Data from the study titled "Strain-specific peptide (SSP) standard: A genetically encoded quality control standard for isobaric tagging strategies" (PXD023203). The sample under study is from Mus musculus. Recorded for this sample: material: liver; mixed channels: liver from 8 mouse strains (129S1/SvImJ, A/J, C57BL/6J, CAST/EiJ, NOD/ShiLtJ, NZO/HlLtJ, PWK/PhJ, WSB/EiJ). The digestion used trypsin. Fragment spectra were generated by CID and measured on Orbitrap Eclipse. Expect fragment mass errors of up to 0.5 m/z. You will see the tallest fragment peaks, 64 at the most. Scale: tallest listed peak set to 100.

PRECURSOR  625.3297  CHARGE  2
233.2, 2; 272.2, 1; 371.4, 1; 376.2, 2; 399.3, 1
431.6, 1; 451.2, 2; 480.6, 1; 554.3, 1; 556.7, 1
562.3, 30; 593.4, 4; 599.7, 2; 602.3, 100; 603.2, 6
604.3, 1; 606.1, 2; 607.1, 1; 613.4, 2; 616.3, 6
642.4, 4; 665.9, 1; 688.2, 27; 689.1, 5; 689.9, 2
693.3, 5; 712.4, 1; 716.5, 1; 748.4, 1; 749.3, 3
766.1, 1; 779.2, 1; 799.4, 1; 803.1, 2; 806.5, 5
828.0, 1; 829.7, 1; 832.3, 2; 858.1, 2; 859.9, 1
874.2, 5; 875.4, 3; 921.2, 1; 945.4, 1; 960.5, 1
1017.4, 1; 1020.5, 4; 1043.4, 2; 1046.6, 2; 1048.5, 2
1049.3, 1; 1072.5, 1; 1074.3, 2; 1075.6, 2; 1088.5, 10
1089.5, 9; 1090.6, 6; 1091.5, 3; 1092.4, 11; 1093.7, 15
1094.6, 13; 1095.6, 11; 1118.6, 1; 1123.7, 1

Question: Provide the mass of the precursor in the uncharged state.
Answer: With 1.00728 as the proton mass, (m/z − 1.00728) × 2 = 1248.645 Da.

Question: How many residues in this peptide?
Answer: 9 residues long.

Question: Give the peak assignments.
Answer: 688.2 is y6 | 874.2 is y8 | 376.2 is b1 | 562.3 is b3 | 693.3 is b4 | 806.5 is b5 | 616.3 is p-H2O(2+) | 689.1 is y6+i | 875.4 is y8+i

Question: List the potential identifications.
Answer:
- [TMTpro]-AADMLS[Formyl]GPR | 0.85
- something else | 0.15

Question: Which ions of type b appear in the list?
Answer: b1, b3, b4 and b5.

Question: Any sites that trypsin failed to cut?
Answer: Missed sites: 0.

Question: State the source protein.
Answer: Delta-1-pyrroline-5-carboxylate dehydrogenase, mitochondrial (Aldh4a1, Q8CHT0), residues 130 to 138.

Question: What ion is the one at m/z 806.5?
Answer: It is b5 at m/z 806.5: the first 5 residues (AADML), charge 1+.